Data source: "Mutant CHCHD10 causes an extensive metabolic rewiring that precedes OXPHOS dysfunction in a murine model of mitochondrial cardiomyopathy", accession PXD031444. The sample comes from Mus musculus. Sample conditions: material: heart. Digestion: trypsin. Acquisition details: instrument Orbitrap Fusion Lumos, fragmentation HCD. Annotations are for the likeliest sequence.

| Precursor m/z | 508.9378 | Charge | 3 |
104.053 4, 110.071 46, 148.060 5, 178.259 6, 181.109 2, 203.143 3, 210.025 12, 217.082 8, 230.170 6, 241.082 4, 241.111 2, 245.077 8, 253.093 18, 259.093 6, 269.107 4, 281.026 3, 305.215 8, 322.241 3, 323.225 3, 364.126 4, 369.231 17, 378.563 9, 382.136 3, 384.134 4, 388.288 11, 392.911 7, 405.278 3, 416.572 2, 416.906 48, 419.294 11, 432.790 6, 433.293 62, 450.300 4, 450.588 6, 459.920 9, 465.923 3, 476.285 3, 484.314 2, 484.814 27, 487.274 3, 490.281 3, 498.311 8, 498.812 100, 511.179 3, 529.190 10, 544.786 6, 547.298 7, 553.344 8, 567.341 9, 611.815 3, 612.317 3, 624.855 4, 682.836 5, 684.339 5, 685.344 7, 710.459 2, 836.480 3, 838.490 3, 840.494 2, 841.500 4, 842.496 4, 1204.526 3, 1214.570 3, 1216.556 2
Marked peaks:
| m/z | ion |
|---|---|
| 104.053 | imm. M |
| 110.071 | imm. H |
| 148.060 | y1+ |
| 217.082 | int(DE-CO) |
| 241.111 | int(MH-CO) |
| 245.077 | int(DE) |
| 253.093 | int(HD) |
| 259.093 | y2-H2O+ |
| 269.107 | int(MH) |
| 305.215 | cleaved tag |
| 364.126 | int(HDE-H2O) |
| 382.136 | int(HDE) |
| 384.134 | int(MHD) |
| 405.278 | a1+ |
| 433.293 | b2++ |
| 498.812 | b3++ |
| 511.179 | y4-H2O+ |
| 529.190 | y4+ |
| 567.341 | b4++ |
| 624.855 | b5++ |
Top candidate: [TMTpro]-QK[TMTpro]MHDEE - high, 98%
Calculated mass: 1523.7899 Da
Share of listed intensity explained: 52%
Bonds covered: 5 of 6
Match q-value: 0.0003
Source protein: Uncharacterized protein (Q61931)
Location: 11-17
Organism: Mus musculus
Measured neutral mass: 1523.792 Da